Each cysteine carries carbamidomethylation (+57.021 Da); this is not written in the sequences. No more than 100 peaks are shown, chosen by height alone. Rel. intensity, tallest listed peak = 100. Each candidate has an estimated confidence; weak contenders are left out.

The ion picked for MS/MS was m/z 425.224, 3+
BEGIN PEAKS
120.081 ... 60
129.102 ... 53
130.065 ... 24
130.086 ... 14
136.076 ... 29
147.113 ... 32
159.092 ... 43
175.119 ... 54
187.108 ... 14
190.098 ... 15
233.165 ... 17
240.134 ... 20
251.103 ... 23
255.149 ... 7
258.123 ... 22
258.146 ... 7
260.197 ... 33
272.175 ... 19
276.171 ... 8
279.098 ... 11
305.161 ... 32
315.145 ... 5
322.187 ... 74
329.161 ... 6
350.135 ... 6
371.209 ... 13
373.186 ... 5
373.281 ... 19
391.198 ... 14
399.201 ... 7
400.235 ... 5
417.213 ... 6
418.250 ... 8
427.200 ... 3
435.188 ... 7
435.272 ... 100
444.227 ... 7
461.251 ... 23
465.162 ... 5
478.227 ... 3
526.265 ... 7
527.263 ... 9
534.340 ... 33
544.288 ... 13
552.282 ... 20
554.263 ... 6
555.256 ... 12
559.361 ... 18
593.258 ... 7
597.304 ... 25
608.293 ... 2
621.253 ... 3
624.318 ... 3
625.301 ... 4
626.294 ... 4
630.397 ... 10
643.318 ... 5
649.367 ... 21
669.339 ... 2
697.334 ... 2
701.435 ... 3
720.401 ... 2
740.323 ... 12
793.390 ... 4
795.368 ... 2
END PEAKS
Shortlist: {"FKDYADVLFR": "firm"}
PTMs: none; Share of listed intensity explained: 50%; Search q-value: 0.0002; Source protein: Lactase/phlorizin hydrolase (Lct, F8VPT3); Residues: 1519-1528; Organism: Mus musculus; Measured neutral mass: 1272.650 Da
Fragment matches: 120.08 F immonium, 136.08 Y immonium, 175.12 y1, 251.10 internal DY-CO, 276.17 b2, 279.10 internal DY, 305.16 y2-NH3, 322.19 y2, 350.14 internal DYA, 373.19 b3-H2O, 391.20 b3, 418.25 y3-NH3, 435.27 y3, 465.16 internal DYAD, 478.23 internal KDYA, 526.27 a4, 534.34 y4, 554.26 b4, 597.30 a5, 625.30 b5, 649.37 y5, 720.40 y6, 740.32 b6

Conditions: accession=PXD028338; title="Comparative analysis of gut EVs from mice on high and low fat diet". The sample was obtained from Mus musculus. Experimental condition: material: small intestine-derived extracellular vesicles; treatment: high-fat diet; extract: ultracentrifugation and sucrose cushion EV pellet. The digestion used trypsin. What were the spectra measured on? Q Exactive HF.